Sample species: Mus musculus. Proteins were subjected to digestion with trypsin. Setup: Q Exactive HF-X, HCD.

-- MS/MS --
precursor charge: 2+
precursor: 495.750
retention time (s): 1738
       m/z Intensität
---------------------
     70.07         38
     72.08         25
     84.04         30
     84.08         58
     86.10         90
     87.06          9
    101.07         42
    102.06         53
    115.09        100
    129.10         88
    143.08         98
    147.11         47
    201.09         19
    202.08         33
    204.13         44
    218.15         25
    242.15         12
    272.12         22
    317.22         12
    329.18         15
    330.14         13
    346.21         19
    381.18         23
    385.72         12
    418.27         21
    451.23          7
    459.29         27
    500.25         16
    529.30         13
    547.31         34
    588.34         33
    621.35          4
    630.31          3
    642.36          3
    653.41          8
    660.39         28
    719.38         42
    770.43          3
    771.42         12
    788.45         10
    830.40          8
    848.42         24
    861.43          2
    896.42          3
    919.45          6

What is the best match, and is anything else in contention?
AAEMELQAK
Match confidence: 99%

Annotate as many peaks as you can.
147.11 = y1, 218.15 = y2, 346.21 = y3, 459.29 = y4, 588.34 = y5, 719.38 = y6, 848.42 = y7, 919.45 = y8, 143.08 = b2, 272.12 = b3, 129.10 = y1-H2O, 329.18 = y3-NH3, 830.40 = y7-H2O, 115.09 = a2, 201.09 = internal AE, 242.15 = internal LQ, 84.04 = immonium E-H2O, 84.08 = immonium K-NH3, 86.10 = immonium L/I, 101.07 = immonium Q, 102.06 = immonium E

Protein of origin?
Homeobox protein TGIF1 (Tgif1, P70284), residues 261 to 269.